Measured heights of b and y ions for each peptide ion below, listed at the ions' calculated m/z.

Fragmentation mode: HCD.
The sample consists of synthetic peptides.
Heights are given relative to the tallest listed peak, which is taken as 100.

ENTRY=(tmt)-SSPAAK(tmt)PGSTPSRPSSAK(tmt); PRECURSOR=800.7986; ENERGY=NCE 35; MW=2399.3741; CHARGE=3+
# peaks
317.202 (rel. int. 68) "b1"
376.276 (rel. int. 18) "y1"
404.234 (rel. int. 80) "b2"
447.313 (rel. int. 11) "y2"
500.813 (rel. int. 41) "b6^2+"
529.811 (rel. int. 23) "y8^2+"
534.345 (rel. int. 9) "y3"
572.324 (rel. int. 34) "b4"
621.377 (rel. int. 16) "y4"
623.851 (rel. int. 9) "y10^2+"
643.361 (rel. int. 36) "b5"
671.890 (rel. int. 18) "b10^2+"
700.888 (rel. int. 77) "y12^2+"
718.430 (rel. int. 93) "y5"
841.983 (rel. int. 23) "b13^2+"
879.517 (rel. int. 20) "y13^2+"
915.036 (rel. int. 14) "y14^2+"
950.554 (rel. int. 9) "y15^2+"
999.081 (rel. int. 66) "y16^2+"
1000.619 (rel. int. 55) "b6"
1042.597 (rel. int. 50) "y17^2+"
1058.616 (rel. int. 27) "y8"
1159.663 (rel. int. 14) "y9"
1400.770 (rel. int. 100) "y12"
END

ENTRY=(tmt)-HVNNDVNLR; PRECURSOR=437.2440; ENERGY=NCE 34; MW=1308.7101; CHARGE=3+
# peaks
175.119 (rel. int. 18) "y1"
184.118 (rel. int. 11) "b1^2+"
233.652 (rel. int. 6) "b2^2+"
288.203 (rel. int. 8) "y2"
290.674 (rel. int. 27) "b3^2+"
347.695 (rel. int. 10) "b4^2+"
367.229 (rel. int. 100) "b1"
402.246 (rel. int. 43) "y3"
405.209 (rel. int. 22) "b5^2+"
466.298 (rel. int. 28) "b2"
501.314 (rel. int. 34) "y4"
580.340 (rel. int. 8) "b3"
616.341 (rel. int. 20) "y5"
694.383 (rel. int. 2) "b4"
730.384 (rel. int. 15) "y6"
809.410 (rel. int. 5) "b5"
844.427 (rel. int. 11) "y7"
END

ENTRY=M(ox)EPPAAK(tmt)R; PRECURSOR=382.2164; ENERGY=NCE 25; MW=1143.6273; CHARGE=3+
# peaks
175.119 (rel. int. 5) "y1"
277.085 (rel. int. 5) "b2"
337.729 (rel. int. 2) "y4^2+"
386.256 (rel. int. 33) "y5^2+"
434.782 (rel. int. 100) "y6^2+"
499.303 (rel. int. 6) "y7^2+"
END

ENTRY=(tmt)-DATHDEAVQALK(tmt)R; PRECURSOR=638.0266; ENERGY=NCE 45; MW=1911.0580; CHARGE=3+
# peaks
175.119 (rel. int. 66) "y1"
266.692 (rel. int. 1) "y2^2+"
327.674 (rel. int. 25) "b4^2+"
345.197 (rel. int. 62) "b1"
358.753 (rel. int. 1) "y4^2+"
385.188 (rel. int. 100) "b5^2+"
416.234 (rel. int. 30) "b2"
449.709 (rel. int. 63) "b6^2+"
485.227 (rel. int. 34) "b7^2+"
507.835 (rel. int. 5) "y7^2+"
517.282 (rel. int. 60) "b3"
532.377 (rel. int. 3) "y2"
534.762 (rel. int. 4) "b8^2+"
572.356 (rel. int. 14) "y8^2+"
598.791 (rel. int. 2) "b9^2+"
629.869 (rel. int. 5) "y9^2+"
634.309 (rel. int. 2) "b10^2+"
645.461 (rel. int. 5) "y3"
654.341 (rel. int. 10) "b4"
698.399 (rel. int. 7) "y10^2+"
716.498 (rel. int. 7) "y4"
748.923 (rel. int. 2) "y11^2+"
769.368 (rel. int. 25) "b5"
844.557 (rel. int. 11) "y5"
898.410 (rel. int. 13) "b6"
943.625 (rel. int. 6) "y6"
1014.662 (rel. int. 11) "y7"
1068.516 (rel. int. 4) "b8"
1143.705 (rel. int. 7) "y8"
1196.574 (rel. int. 2) "b9"
1258.732 (rel. int. 9) "y9"
1267.612 (rel. int. 2) "b10"
END

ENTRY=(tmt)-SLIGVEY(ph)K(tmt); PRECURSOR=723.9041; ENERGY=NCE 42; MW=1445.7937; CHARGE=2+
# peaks
317.202 (rel. int. 90) "b1"
376.276 (rel. int. 32) "y1"
430.286 (rel. int. 100) "b2"
543.370 (rel. int. 37) "b3"
600.392 (rel. int. 43) "b4"
619.305 (rel. int. 21) "y2"
699.460 (rel. int. 18) "b5"
748.348 (rel. int. 10) "y3"
828.503 (rel. int. 15) "b6"
847.416 (rel. int. 6) "y4"
904.438 (rel. int. 27) "y5"
1017.522 (rel. int. 8) "y6"
1071.532 (rel. int. 2) "b7"
1130.606 (rel. int. 5) "y7"
END

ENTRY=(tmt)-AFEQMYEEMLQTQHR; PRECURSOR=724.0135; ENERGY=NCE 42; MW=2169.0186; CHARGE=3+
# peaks
175.119 (rel. int. 36) "y1"
301.207 (rel. int. 22) "b1"
312.178 (rel. int. 14) "y2"
440.236 (rel. int. 9) "y3"
448.276 (rel. int. 34) "b2"
541.284 (rel. int. 22) "y4"
577.318 (rel. int. 60) "b3"
669.343 (rel. int. 26) "y5"
705.377 (rel. int. 100) "b4"
782.427 (rel. int. 21) "y6"
836.417 (rel. int. 50) "b5"
913.467 (rel. int. 12) "y7"
999.481 (rel. int. 9) "b6"
1042.510 (rel. int. 10) "y8"
1128.523 (rel. int. 7) "b7"
1171.552 (rel. int. 8) "y9"
1257.566 (rel. int. 6) "b8"
1334.616 (rel. int. 3) "y10"
END

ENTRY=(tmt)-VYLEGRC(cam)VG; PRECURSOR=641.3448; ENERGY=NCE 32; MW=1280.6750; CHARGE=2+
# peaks
175.108 (rel. int. 5) "y2"
329.239 (rel. int. 45) "b1"
335.138 (rel. int. 7) "y3"
474.279 (rel. int. 44) "b6^2+"
492.302 (rel. int. 27) "b2"
548.261 (rel. int. 63) "y5"
554.295 (rel. int. 26) "b7^2+"
603.829 (rel. int. 16) "b8^2+"
605.386 (rel. int. 33) "b3"
677.304 (rel. int. 16) "y6"
734.429 (rel. int. 69) "b4"
790.388 (rel. int. 25) "y7"
791.450 (rel. int. 15) "b5"
947.551 (rel. int. 2) "b6"
953.451 (rel. int. 100) "y8"
1107.582 (rel. int. 9) "b7"
END

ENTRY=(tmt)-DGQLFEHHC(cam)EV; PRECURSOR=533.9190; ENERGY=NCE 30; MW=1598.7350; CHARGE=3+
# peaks
118.086 (rel. int. 11) "y1"
247.129 (rel. int. 4) "y2"
341.142 (rel. int. 4) "y5^2+"
345.197 (rel. int. 5) "b1"
402.219 (rel. int. 10) "b2"
405.664 (rel. int. 2) "y6^2+"
407.159 (rel. int. 9) "y3"
479.198 (rel. int. 7) "y7^2+"
528.769 (rel. int. 19) "b7^2+"
530.277 (rel. int. 100) "b3"
535.740 (rel. int. 3) "y8^2+"
544.218 (rel. int. 16) "y4"
597.299 (rel. int. 28) "b8^2+"
643.361 (rel. int. 46) "b4"
677.314 (rel. int. 15) "b9^2+"
681.277 (rel. int. 9) "y5"
741.835 (rel. int. 15) "b10^2+"
790.430 (rel. int. 6) "b5"
810.320 (rel. int. 8) "y6"
919.472 (rel. int. 8) "b6"
957.388 (rel. int. 9) "y7"
1056.531 (rel. int. 8) "b7"
1070.472 (rel. int. 1) "y8"
END

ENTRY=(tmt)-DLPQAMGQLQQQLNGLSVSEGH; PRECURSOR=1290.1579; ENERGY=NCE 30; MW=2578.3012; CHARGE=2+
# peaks
156.077 (rel. int. 62) "y1"
213.098 (rel. int. 59) "y2"
345.197 (rel. int. 44) "b1"
429.173 (rel. int. 100) "y4"
458.281 (rel. int. 78) "b2"
528.241 (rel. int. 32) "y5"
615.273 (rel. int. 54) "y6"
683.393 (rel. int. 24) "b4"
728.357 (rel. int. 22) "y7"
754.430 (rel. int. 34) "b5"
785.379 (rel. int. 46) "y8"
885.470 (rel. int. 58) "b6"
942.492 (rel. int. 16) "b7"
1070.550 (rel. int. 43) "b8"
1140.564 (rel. int. 19) "y11"
1183.634 (rel. int. 42) "b9"
1311.693 (rel. int. 41) "b10"
1439.751 (rel. int. 38) "b11"
1694.846 (rel. int. 25) "y16"
END

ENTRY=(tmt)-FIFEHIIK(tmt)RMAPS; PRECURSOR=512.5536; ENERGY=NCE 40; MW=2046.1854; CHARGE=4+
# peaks
106.050 (rel. int. 1) "y1"
203.103 (rel. int. 33) "y2"
377.239 (rel. int. 75) "b1"
427.927 (rel. int. 19) "y9^3+"
452.250 (rel. int. 29) "b5^2+"
459.773 (rel. int. 6) "y6^2+"
490.323 (rel. int. 98) "b2"
496.311 (rel. int. 7) "b8^3+"
508.792 (rel. int. 4) "b6^2+"
516.315 (rel. int. 66) "y7^2+"
548.345 (rel. int. 7) "b9^3+"
572.857 (rel. int. 100) "y8^2+"
637.391 (rel. int. 50) "b3"
641.387 (rel. int. 50) "y9^2+"
705.908 (rel. int. 14) "y10^2+"
766.434 (rel. int. 67) "b4"
779.442 (rel. int. 8) "y11^2+"
835.984 (rel. int. 3) "y12^2+"
903.493 (rel. int. 3) "b5"
END

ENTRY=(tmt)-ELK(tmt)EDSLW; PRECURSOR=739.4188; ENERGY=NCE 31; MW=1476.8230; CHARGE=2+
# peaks
205.097 (rel. int. 2) "y1"
318.181 (rel. int. 1) "y2"
359.213 (rel. int. 7) "b1"
472.297 (rel. int. 3) "b2"
479.802 (rel. int. 7) "b4^2+"
537.316 (rel. int. 100) "b5^2+"
580.832 (rel. int. 34) "b6^2+"
637.374 (rel. int. 48) "b7^2+"
829.555 (rel. int. 1) "b3"
1006.541 (rel. int. 5) "y6"
1073.624 (rel. int. 2) "b5"
1119.625 (rel. int. 8) "y7"
1160.656 (rel. int. 2) "b6"
1273.740 (rel. int. 1) "b7"
END

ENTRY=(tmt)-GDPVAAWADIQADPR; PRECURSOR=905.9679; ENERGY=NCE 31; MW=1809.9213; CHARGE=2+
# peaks
175.119 (rel. int. 7) "y1"
272.172 (rel. int. 100) "y2"
287.192 (rel. int. 2) "b1"
402.219 (rel. int. 35) "b2"
499.271 (rel. int. 1) "b3"
598.340 (rel. int. 5) "b4"
669.377 (rel. int. 6) "b5"
699.378 (rel. int. 8) "y6"
740.414 (rel. int. 9) "b6"
885.442 (rel. int. 2) "y8"
926.493 (rel. int. 3) "b7"
997.530 (rel. int. 2) "b8"
1071.522 (rel. int. 1) "y9"
1112.557 (rel. int. 7) "b9"
1142.559 (rel. int. 1) "y10"
1213.596 (rel. int. 1) "y11"
1225.641 (rel. int. 1) "b10"
1409.717 (rel. int. 5) "y13"
1539.764 (rel. int. 7) "b13"
END

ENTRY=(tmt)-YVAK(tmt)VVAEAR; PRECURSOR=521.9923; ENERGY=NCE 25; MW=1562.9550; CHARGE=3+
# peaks
175.119 (rel. int. 7) "y1"
246.156 (rel. int. 62) "y2"
393.234 (rel. int. 3) "b1"
460.802 (rel. int. 3) "b4^2+"
492.302 (rel. int. 2) "b2"
501.319 (rel. int. 2) "y7^2+"
510.336 (rel. int. 6) "b5^2+"
536.837 (rel. int. 3) "y8^2+"
559.871 (rel. int. 6) "b6^2+"
586.372 (rel. int. 4) "y9^2+"
595.389 (rel. int. 7) "b7^2+"
644.373 (rel. int. 1) "y6"
659.910 (rel. int. 100) "b8^2+"
695.429 (rel. int. 10) "b9^2+"
END

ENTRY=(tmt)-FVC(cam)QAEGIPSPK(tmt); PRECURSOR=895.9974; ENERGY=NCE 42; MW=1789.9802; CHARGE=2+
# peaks
376.276 (rel. int. 20) "y1"
377.239 (rel. int. 74) "b1"
473.328 (rel. int. 100) "y2"
476.307 (rel. int. 35) "b2"
560.361 (rel. int. 12) "y3"
636.338 (rel. int. 20) "b3"
657.413 (rel. int. 43) "y4"
764.396 (rel. int. 21) "b4"
770.497 (rel. int. 1) "y5"
827.519 (rel. int. 2) "y6"
835.433 (rel. int. 13) "b5"
964.476 (rel. int. 14) "b6"
1021.497 (rel. int. 24) "b7"
1027.599 (rel. int. 1) "y8"
1134.582 (rel. int. 4) "b8"
END